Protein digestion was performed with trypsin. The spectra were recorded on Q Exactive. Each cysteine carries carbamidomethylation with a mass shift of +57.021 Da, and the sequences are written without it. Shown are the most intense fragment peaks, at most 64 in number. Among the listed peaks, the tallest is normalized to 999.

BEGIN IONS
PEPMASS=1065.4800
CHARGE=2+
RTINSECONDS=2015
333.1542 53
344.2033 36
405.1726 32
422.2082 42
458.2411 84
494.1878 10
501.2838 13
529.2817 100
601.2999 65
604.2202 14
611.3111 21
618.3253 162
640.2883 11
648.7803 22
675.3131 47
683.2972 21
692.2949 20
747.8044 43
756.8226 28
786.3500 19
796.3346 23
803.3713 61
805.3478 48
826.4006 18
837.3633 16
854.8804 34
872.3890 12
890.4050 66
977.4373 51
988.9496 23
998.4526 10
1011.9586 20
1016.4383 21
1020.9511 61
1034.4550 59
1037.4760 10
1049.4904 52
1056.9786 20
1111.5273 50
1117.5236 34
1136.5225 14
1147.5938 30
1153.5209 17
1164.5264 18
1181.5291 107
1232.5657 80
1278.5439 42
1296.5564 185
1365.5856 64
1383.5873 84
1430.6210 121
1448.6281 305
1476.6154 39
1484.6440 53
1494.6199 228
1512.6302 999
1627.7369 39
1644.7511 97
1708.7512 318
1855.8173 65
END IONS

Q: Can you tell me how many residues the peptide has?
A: Length: 20 residues.

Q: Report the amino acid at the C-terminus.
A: A, alanine.

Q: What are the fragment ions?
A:
333.15	internal-FNA
422.21	y4
458.24	internal-PVFN
529.28	internal-PVFNA
601.30	y6-NH3
618.33	y6
648.78	b12(2+)
675.31	b6
683.30	b13-H2O(2+)
692.29	b13(2+)
756.82	b14(2+)
786.35	b7-NH3
796.33	b15-H2O(2+)
803.37	b7
805.35	b15(2+)
854.88	b16(2+)
872.39	b8-H2O
890.41	b8
977.44	b9
1016.44	b10-H2O
1020.95	b19(2+)
1034.46	b10
1117.52	b11-CH4SO
1153.52	y11
1181.53	b11
1278.54	b12-H2O
1296.56	b12
1365.59	b13-H2O
1383.59	b13
1448.63	b14-CH4SO
1484.64	a14
1494.62	b14-H2O
1512.63	b14
1644.75	b16-CH4SO
1708.75	b16
1855.82	b17

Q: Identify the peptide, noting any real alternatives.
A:
* KAQEAM(+15.99)QSSGFDSEPVFNAA (very high)